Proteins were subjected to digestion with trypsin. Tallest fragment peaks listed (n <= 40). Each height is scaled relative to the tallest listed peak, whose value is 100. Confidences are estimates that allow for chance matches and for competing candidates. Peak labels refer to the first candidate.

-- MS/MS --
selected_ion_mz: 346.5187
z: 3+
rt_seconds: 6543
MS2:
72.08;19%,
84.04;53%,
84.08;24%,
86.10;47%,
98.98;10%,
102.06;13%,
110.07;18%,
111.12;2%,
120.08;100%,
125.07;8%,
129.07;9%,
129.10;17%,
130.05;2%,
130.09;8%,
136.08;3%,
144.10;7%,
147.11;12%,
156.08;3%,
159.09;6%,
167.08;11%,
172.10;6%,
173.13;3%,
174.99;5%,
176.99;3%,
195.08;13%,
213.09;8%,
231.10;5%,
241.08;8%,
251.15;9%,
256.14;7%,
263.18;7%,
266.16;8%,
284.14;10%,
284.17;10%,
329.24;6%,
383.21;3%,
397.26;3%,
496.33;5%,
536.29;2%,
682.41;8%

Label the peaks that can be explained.
y1 (147.11), y2 (284.17), y3 (397.26), y4 (496.33), y5 (682.41), y1-H2O (129.10), y1-NH3 (130.09), y2-H2O (266.16), b2-H2O (241.08), a1 (102.06), a2 (231.10), int(PWV) (383.21), imm. V (72.08), imm. E-H2O (84.04), imm. K-NH3 (84.08), imm. L/I (86.10), imm. H (110.07), imm. W (159.09)

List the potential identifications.
EEPWVLHK
Match probability: 99%
Could also be: n/a

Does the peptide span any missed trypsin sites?
Count: 0.